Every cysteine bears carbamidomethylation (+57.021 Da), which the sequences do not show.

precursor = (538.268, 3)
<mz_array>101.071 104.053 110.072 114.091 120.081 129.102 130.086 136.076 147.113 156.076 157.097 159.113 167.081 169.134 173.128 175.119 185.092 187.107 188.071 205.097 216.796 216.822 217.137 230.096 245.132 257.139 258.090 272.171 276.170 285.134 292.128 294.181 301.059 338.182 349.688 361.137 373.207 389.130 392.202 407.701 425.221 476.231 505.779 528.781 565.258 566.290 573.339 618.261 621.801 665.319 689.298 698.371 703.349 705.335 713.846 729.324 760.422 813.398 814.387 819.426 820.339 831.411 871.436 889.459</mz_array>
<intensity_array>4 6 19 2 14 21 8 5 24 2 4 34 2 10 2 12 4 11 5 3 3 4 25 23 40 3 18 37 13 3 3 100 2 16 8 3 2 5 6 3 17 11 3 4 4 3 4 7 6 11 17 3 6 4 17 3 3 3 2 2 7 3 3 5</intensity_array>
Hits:
* SVPSLCGVDHTERR | 0.99
Intensity explained: 22%; Cleavages seen: 7 of 13; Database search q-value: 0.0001; Protein: Protein kinase C gamma type (PRKCG, P05129); Position in protein: 145-158; Observed mass: 1611.782 Da; Order taken from the database: S1-V2, C6-V8, H10-R13
Fragment matches: a2+ = 159.113, Imm-H = 110.072, y12++ = 713.846, y1+ = 175.119, y11++ = 665.319, y12+++ = 476.231, b2+ = 187.107, y5++ = 349.688, y10++ = 621.801, y9++ = 565.258, y12-NH3++ = 705.335, y5+ = 698.371, y6+ = 813.398

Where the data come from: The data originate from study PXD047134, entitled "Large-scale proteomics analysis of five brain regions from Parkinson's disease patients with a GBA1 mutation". Sampled organism(s): Homo sapiens. The sample: material: brain tissue; clinical group: idiopathic Parkinson's disease. For digestion, trypsin was used. Note that the data were acquired on Q Exactive HF with HCD fragmentation.